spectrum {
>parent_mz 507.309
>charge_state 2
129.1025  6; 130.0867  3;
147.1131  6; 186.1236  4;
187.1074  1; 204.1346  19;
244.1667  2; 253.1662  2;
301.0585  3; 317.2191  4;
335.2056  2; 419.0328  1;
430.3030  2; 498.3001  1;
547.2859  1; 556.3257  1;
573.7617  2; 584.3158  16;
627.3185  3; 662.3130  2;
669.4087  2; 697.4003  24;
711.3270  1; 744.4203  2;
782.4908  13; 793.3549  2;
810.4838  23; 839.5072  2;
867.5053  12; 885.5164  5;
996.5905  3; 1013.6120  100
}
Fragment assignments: 1013.61 (precursor); 697.40 (b6); 810.48 (b7); 204.13 (y2); 584.32 (b5); 782.49 (a7); 867.51 (b8); 147.11 (y1); 129.10 (y1-H2O); 317.22 (y3); 186.12 (y2-H2O); 130.09 (y1-NH3); 669.41 (a6); 744.42 (y7); 253.17 (b2-NH3); 430.30 (y4); 839.51 (a8); 187.11 (y2-NH3); 498.30 (precursor-H2O 2+)
What it could be:
1. IRGQELLGK (confidence 0.99)
Molecular formula: C44H80N14O13; Calculated mass: 1012.6029 Da; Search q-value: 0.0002; Precursor neutral mass: 1012.603 Da

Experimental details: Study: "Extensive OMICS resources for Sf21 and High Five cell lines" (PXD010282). Species listed for the study: Spodoptera frugiperda and Trichoplusia ni. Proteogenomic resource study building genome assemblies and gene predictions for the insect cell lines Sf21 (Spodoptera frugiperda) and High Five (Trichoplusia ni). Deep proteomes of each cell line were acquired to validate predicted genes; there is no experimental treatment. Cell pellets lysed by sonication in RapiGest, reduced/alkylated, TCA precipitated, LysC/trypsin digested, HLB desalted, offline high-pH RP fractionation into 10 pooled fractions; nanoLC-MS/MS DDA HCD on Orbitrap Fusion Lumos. The enzyme used for digestion was trypsin. Charge deconvolution was applied to those fragments whose charge was readable.